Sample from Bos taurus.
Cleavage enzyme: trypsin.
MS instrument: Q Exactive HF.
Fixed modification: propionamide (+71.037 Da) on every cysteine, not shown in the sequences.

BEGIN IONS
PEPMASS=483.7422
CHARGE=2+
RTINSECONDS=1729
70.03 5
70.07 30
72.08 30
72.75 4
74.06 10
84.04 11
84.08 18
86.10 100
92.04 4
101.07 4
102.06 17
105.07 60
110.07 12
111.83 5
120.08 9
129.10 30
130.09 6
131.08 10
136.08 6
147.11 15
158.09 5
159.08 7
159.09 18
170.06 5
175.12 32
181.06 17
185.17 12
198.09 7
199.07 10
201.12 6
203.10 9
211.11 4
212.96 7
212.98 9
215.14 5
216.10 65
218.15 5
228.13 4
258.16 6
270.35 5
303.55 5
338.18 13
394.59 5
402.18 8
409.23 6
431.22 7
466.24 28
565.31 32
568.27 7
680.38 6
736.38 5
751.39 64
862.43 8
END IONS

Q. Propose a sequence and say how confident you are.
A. SQWVQYR
Confidence: 0.99

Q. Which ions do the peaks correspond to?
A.
V immonium 72.08
Q-NH3 immonium 84.04
Q immonium 101.07
Y immonium 136.08
y1-NH3 158.09
W immonium 159.09
y1 175.12
b2-H2O 198.09
b2-NH3 199.07
b2 216.10
y2 338.18
b3 402.18
y3 466.24
y4 565.31
y5 751.39

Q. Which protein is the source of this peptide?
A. Lymphocyte antigen 75 (LY75, E1BC77), residues 1538 to 1544; number of other genes with the same peptide: 1.

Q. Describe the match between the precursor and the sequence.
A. Referenced to the computed m/z of 483.7432, the error is -2.1 ppm.